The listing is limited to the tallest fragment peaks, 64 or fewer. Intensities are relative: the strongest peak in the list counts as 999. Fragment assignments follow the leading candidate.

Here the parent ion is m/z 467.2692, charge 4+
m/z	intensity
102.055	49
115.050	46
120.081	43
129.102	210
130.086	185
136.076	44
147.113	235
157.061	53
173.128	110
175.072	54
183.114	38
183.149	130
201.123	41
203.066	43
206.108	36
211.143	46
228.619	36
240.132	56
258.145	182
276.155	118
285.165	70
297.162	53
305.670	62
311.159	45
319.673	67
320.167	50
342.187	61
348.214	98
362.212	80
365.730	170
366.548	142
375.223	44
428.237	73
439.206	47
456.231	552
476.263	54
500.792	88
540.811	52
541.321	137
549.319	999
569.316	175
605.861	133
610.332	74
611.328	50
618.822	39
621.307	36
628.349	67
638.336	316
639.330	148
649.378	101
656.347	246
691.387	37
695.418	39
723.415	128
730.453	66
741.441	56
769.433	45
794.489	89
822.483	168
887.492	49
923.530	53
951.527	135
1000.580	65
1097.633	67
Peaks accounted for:
m/z 147.11: y1 +K
m/z 276.16: y2 +E
m/z 375.22: y3 +V
m/z 887.49: y7
m/z 1000.58: y8 +L
m/z 500.79: y8++
m/z 1097.63: y9 +P
m/z 549.32: y9++
m/z 366.55: y9+++
m/z 605.86: y10++ +L
m/z 649.38: y11++ +S
m/z 285.17: b2 +RQ
m/z 342.19: b3 +G
m/z 456.23: b4 +N
m/z 228.62: b4++
m/z 569.32: b5 +L
m/z 656.35: b6 +S
m/z 769.43: b7 +L
m/z 129.10: y1-H2O
m/z 130.09: y1-NH3
m/z 258.15: y2-H2O
m/z 540.81: y9-NH3++
m/z 439.21: b4-NH3
m/z 638.34: b6-H2O
m/z 319.67: b6-H2O++
m/z 320.17: b6-NH3++
m/z 428.24: a4
m/z 541.32: a5
m/z 628.35: a6
m/z 741.44: a7
m/z 173.13: int(LS-CO)
m/z 183.11: int(LS-H2O)
m/z 183.15: int(LP-CO)
m/z 201.12: int(LS)
m/z 211.14: int(LP)
m/z 610.33: int(PLNRE)
m/z 723.42: int(PLNREL)
m/z 102.06: Imm-E
Leading candidate: RQGNLSLPLNRELVEK
ID confidence: 99%
Modifications: none
Elemental formula: C80H140N26O25
Monoisotopic mass: 1865.0483 Da
Intensity explained: 75%
Bond coverage: 11 of 15
Protein: NAD kinase 2, mitochondrial (NADK2, Q4G0N4)
Position in protein: 340-355
Taxon: Homo sapiens
Precursor neutral mass: 1865.048 Da
Order not fixed by the main ion series: R1-Q2, N10-L13

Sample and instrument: The analysed material came from Homo sapiens. Sample conditions: method: Q Exactive, LC-MS/MS. The proteins underwent trypsin digestion. Fragmentation mode: HCD.